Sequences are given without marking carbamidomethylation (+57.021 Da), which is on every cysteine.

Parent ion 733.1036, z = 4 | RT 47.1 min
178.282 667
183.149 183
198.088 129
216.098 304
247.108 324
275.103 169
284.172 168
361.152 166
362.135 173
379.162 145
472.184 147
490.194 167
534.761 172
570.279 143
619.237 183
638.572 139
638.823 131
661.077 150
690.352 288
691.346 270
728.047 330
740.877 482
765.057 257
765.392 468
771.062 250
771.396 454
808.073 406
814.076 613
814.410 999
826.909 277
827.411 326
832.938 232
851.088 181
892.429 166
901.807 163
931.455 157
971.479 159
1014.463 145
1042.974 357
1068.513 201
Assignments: 198.09 = internal SQ-H2O; 216.10 = internal SQ; 247.11 = a2; 275.10 = b2; 284.17 = y2; 361.15 = internal YSQ-H2O; 362.14 = b3; 379.16 = internal YSQ; 472.18 = b4-H2O; 490.19 = b4; 534.76 = y8^2+; 570.28 = y9^2+; 619.24 = b5; 690.35 = y17^3+; 691.35 = y11^2+; 728.05 = y18^3+; 740.88 = y12^2+; 771.06 = y19^3+; 771.40 = y19^3+ 13C; 814.08 = y20^3+; 814.41 = y20^3+ 13C; 832.94 = y14^2+; 931.46 = y7; 1068.51 = y8
Candidates, best first:
- [-17.0265]-QYSQEELKEM[+15.9949]ALVEIAHELFEEHK | firm
Elemental formula: C130H197N31O44S | Precursor error: +0.1 ppm | Measured neutral mass: 2928.385 Da | Stretches of unproven order: Q1-Y2, K8-M10, A11-L12, E14-I15, E18-E22, H23-K24

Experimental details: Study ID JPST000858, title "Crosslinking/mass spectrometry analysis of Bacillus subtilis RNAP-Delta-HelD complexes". Conditions of this sample: organism: Bacillus subtilis; material: purified RNA polymerase complex; genotype: RNAP from helD and rpoE (delta) deletion strain; treatment: delta and HelD added; extract: SEC-enriched crosslinked peptides; fraction: SEC fraction 5. Enzyme used for proteolysis: trypsin. The instrument in this experiment was Orbitrap Fusion Lumos.